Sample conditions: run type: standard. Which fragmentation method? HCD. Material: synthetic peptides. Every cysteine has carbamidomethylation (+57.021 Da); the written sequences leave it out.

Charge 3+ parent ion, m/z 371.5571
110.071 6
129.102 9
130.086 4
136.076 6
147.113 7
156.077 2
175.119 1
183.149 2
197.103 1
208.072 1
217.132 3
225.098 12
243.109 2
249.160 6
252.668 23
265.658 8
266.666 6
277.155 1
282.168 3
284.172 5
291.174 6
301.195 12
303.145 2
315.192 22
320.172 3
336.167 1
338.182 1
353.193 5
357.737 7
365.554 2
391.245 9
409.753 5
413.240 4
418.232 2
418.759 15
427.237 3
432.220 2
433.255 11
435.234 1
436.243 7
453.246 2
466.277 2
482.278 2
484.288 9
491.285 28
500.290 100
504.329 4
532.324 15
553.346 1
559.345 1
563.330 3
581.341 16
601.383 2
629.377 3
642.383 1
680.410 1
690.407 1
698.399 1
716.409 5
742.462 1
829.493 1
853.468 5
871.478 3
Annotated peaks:
immonium H: 110.071
y1-H2O: 129.102
y1-NH3: 130.086
immonium Y: 136.076
y1: 147.113
SH-CO internal: 197.103
b3++: 217.132
SH internal: 225.098
a2: 249.160
b4++: 266.666
b2: 277.155
y5-H2O++: 282.168
y2: 284.172
y5++: 291.174
b5++: 315.192
YR internal: 320.172
ISH internal: 338.182
y3-H2O: 353.193
prec-H2O+++: 365.554
y7-H2O++: 409.753
y7++: 418.759
b3: 433.255
PISH internal: 435.234
y4-H2O: 466.277
y4: 484.288
y8-H2O++: 491.285
y8++: 500.290
a4: 504.329
b4: 532.324
y5-H2O: 563.330
y5: 581.341
a5: 601.383
b5: 629.377
y6: 680.410
b6: 742.462
b7: 829.493
Top candidate: LYRVPISHK
ID confidence: high
Modifications: none | Intensity explained: 75% | Bond coverage: 8 of 8